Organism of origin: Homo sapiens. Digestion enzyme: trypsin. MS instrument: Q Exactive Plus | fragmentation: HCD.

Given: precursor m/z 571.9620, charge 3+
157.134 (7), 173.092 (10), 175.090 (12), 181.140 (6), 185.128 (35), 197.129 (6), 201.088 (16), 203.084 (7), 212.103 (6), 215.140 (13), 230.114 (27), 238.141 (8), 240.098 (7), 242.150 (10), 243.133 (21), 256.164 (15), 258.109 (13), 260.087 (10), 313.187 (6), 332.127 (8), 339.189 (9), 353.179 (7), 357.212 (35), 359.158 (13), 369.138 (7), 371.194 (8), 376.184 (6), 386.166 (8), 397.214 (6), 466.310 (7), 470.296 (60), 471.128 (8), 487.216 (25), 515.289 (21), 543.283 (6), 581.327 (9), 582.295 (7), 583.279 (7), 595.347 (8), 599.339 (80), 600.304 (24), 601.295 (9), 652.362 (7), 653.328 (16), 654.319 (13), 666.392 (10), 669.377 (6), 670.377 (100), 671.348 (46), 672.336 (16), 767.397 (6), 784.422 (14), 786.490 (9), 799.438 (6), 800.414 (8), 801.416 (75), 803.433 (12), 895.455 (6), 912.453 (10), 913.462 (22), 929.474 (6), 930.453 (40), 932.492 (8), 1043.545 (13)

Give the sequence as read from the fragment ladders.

The neutral mass of the precursor (m/z 571.9620, 3+) is 1712.864 Da.

Starting from water plus a proton (19.018), the y series reads from the C-terminus:
y1 185.128: +166.110 = R(+10.01)
y2 256.164: +71.036 = A
y3 357.212: +101.048 = T
y4 470.296: +113.084 = L/I
y5 599.339: +129.043 = E
y6 670.377: +71.038 = A
y7 801.416: +131.039 = M
y8 930.453: +129.037 = E
y9 1043.545: +113.092 = L/I
Gap from the last y ion to MH+: 670.33 = residues left unassigned

We read the b series from the N-terminus, starting from a proton (1.007):
b2 230.114: +229.107 = a gap (could be Q + T, in either order)
b3 359.158: +129.044 = E
b4 487.216: +128.058 = Q
b5 600.304: +113.088 = L/I
b7 784.422: +184.118 = a gap (could be A + L/I, in either order)
b8 913.462: +129.040 = E

From b 600.304, y 1043.545 and the neutral mass: 71.03 = A

The steps fix <gap 229.107>EQLALEMAELTAR[Label:13C(6)15N(4)], where a mass stands for residues that they leave open. L = Leu or Ile.

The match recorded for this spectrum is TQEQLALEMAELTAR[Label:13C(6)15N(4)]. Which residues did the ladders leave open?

TQ accounts for the 229.107 gap (calc. 229.106).
The whole peptide comes to 1712.864 Da, against 1712.864 measured.

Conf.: 99%
Peaks accounted for:
173.092  int. TA
175.090  int. MA-CO
185.128  y1
197.129  int. LT-H2O
201.088  int. AE
203.084  int. MA
212.103  b2-H2O
215.140  int. LT
230.114  b2
240.098  int. QE-H2O
242.150  int. QL
243.133  int. LE
256.164  y2
258.109  int. QE
313.187  int. QLA
332.127  int. EMA
357.212  y3
359.158  b3
371.194  int. EQL
386.166  int. QEQ
470.296  y4
487.216  b4
581.327  y5-H2O
582.295  b5-H2O
599.339  y5
600.304  b5
652.362  y6-H2O
653.328  b6-H2O
670.377  y6
767.397  b7-NH3
784.422  b7
801.416  y7
895.455  b8-H2O
912.453  y8-H2O
913.462  b8
930.453  y8
1043.545  y9